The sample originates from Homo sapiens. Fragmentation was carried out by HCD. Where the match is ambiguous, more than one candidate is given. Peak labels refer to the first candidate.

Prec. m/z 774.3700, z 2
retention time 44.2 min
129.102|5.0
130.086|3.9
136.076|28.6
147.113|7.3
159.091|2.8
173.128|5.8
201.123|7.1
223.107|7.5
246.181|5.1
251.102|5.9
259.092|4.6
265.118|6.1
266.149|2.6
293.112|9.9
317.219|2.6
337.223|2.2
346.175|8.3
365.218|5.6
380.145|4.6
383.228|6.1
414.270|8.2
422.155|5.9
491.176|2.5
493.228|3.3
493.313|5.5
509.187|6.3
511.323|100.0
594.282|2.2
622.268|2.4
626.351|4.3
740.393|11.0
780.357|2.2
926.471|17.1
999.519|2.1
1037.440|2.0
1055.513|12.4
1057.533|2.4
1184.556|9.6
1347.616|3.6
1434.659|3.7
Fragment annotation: 147.113 y1 +K; 246.181 y2 +V; 317.219 y3 +A; 414.270 y4 +P; 511.323 y5 +P; 626.351 y6 +D; 740.393 y7 +N; 926.471 y8 +W; 1055.513 y9 +E; 1184.556 y10 +E; 1347.616 y11 +Y; 1434.659 y12 +S; 201.123 b2 +IS; 493.228 b4 +YE; 622.268 b5 +E; 129.102 y1-H2O; 130.086 y1-NH3; 346.175 b3-H2O; 173.128 a2; 223.107 int SY-CO; 251.102 int SY; 259.092 int EE; 265.118 int YE-CO; 266.149 int PPA; 293.112 int YE; 365.218 int PPAV; 380.145 int SYE; 422.155 int YEE; 509.187 int SYEE; 136.076 immonium Y; 159.091 immonium W
Best candidate: ISYEEWNDPPAVK [almost certain, 99%]
Elemental formula: C71H102N16O23; Calculated mass: 1546.7304 Da; Cleavages seen: 12 of 12; Protein: Exostosin-2 (EXT2, Q93063); Protein's organism: Homo sapiens; Precursor neutral mass: 1546.725 Da; Order not shown by the fragments: none